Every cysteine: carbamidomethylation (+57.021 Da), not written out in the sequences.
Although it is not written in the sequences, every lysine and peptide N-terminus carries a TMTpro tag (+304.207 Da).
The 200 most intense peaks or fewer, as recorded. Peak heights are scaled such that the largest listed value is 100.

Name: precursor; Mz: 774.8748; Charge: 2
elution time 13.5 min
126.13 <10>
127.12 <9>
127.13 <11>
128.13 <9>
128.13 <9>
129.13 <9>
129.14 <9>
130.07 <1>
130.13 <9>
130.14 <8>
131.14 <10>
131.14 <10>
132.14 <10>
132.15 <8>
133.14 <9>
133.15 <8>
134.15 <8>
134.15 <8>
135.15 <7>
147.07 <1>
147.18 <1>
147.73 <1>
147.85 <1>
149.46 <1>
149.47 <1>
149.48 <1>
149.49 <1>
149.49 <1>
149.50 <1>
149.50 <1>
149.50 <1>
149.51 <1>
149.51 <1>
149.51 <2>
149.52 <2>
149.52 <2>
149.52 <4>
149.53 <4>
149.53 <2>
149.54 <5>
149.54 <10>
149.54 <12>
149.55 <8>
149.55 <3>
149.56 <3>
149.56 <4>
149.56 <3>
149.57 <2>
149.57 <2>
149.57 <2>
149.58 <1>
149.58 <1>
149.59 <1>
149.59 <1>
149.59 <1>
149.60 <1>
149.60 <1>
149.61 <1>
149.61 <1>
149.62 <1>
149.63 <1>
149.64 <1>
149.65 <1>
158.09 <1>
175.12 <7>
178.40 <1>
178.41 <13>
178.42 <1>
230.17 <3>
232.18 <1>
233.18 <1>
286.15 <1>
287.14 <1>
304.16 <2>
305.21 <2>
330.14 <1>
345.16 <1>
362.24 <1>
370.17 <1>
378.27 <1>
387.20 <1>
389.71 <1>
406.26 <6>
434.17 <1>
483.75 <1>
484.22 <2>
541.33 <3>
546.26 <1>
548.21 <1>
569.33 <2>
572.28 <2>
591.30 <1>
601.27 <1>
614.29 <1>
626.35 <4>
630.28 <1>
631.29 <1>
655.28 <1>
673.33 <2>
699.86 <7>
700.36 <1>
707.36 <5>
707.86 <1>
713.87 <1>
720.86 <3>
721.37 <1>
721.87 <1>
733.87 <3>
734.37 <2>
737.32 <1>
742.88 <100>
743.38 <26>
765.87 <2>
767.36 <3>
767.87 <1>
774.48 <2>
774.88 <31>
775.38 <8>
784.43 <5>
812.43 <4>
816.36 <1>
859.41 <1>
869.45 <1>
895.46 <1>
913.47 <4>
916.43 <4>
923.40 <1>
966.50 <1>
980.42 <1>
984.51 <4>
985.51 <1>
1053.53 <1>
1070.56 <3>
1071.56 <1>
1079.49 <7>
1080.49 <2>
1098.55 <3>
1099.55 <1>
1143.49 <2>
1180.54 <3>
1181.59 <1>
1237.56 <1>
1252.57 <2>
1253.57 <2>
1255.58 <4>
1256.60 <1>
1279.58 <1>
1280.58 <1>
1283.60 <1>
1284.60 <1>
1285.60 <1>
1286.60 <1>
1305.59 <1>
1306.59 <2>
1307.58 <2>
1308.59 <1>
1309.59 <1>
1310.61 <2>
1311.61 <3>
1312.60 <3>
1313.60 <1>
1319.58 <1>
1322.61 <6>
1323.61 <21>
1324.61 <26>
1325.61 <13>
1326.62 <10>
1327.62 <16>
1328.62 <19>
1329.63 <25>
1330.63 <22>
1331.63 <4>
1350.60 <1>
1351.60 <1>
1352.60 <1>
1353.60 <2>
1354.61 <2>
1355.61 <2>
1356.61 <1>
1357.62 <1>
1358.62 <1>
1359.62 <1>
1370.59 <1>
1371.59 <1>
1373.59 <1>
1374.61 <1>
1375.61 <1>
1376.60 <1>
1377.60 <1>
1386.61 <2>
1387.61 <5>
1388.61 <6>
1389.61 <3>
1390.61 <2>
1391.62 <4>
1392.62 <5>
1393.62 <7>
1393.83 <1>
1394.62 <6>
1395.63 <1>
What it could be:
  TYGWTANM(ox)ER: fairly high, 90%
Mods: oxidation on M8; Calculated monoisotopic mass: 1547.7363 Da; Explained intensity: 49%; Cleavages seen: 9 of 9; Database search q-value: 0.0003; Observed mass: 1547.735 Da; Cleavage: one end was not made by the enzyme; Order taken from the database: none
Matched peaks: 126.13 reporter ion | 127.12 reporter ion | 127.13 reporter ion | 128.13 reporter ion | 128.13 reporter ion | 129.13 reporter ion | 129.14 reporter ion | 130.13 reporter ion | 130.14 reporter ion | 131.14 reporter ion | 131.14 reporter ion | 132.14 reporter ion | 132.15 reporter ion | 133.14 reporter ion | 133.15 reporter ion | 134.15 reporter ion | 134.15 reporter ion | 135.15 reporter ion | 158.09 y1-NH3 | 175.12 y1 | 286.15 y2-H2O | 287.14 y2-NH3 | 304.16 y2 | 305.21 cleaved tag | 378.27 a1 | 387.20 y3-CH4SO | 406.26 b1 | 434.17 y3-NH3 | 541.33 a2 | 548.21 y4-NH3 | 569.33 b2 | 572.28 y5-CH4SO | 626.35 b3 | 673.33 y6-CH4SO | 737.32 y6 | 742.88 precursor-CH4SO++ | 743.38 precursor-CH4SO++ M+1 | 765.87 precursor-H2O++ | 774.88 precursor++ | 775.38 precursor++ M+1 | 784.43 a4 | 812.43 b4 | 859.41 y7-CH4SO | 895.46 b5-H2O | 913.47 b5 | 916.43 y8-CH4SO | 923.40 y7 | 966.50 b6-H2O | 980.42 y8 | 984.51 b6 | 985.51 b6 M+1 | 1070.56 a7 | 1071.56 a7 M+1 | 1079.49 y9-CH4SO | 1080.49 y9-CH4SO M+1 | 1098.55 b7 | 1099.55 b7 M+1 | 1143.49 y9 | 1181.59 b8-CH4SO

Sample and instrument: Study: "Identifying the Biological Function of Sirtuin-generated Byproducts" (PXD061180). The sample was sourced from Homo sapiens. Recorded for this sample: strain: HCT116; material: cell lysate; extract: soluble fraction after 48-58 °C heat gradient; multiplexed treatments: water control, O-acetyl-ADP-ribose, ADP-ribose, nicotinamide, NAD, AMP (1 mM each). The sample was digested using trypsin. Acquisition details: instrument Orbitrap Fusion Lumos, fragmentation HCD.